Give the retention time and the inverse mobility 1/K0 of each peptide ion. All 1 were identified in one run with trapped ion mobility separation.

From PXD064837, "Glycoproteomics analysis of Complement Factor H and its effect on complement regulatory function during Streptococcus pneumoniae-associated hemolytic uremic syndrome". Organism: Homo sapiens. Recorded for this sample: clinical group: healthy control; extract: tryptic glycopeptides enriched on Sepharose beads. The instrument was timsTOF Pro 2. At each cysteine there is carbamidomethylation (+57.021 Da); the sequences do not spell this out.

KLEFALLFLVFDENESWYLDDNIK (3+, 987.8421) RT 25.6 min; 1/K0 = 1.040